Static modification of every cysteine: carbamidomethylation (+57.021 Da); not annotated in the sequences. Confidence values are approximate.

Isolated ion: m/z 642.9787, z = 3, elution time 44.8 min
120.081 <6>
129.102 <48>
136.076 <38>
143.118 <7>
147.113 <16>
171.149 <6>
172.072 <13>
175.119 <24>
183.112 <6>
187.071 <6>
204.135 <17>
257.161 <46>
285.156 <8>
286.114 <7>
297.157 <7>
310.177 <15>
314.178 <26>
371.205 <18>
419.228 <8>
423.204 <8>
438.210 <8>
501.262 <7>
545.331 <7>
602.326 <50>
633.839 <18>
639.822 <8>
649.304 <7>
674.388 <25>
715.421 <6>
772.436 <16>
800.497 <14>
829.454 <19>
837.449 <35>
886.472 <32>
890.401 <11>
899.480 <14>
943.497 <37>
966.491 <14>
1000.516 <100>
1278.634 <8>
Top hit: KFM(ox)PEPGSAEYEELKR
Certainty: very strong, 99%
Competing matches: n/a
Modifications: oxidation on M3
Elemental formula: C85H131N21O28S
Precursor mass error: -2.6 ppm
Measured neutral mass: 1925.914 Da
Residues whose order the peaks leave open: K1-M3, P4-E5, P6-S8, E12-K15
Ion assignments:
immonium F: 120.081
immonium Y: 136.076
y(1): 175.119
y(6)^2: 419.228
b(3): 423.204
y(11)^2: 639.822
b(5): 649.304
y(5): 674.388
y(6): 837.449
b(8): 890.401
y(7): 966.491
y(11): 1278.634

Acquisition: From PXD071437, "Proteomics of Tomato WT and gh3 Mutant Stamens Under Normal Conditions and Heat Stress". Biological source: Solanum lycopersicum. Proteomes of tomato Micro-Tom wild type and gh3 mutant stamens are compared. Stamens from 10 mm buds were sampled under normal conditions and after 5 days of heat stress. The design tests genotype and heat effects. Sample conditions: strain: Micro-Tom; material: stamens from 10 mm floral buds. The proteins were cleaved with trypsin. Data were collected on Q Exactive.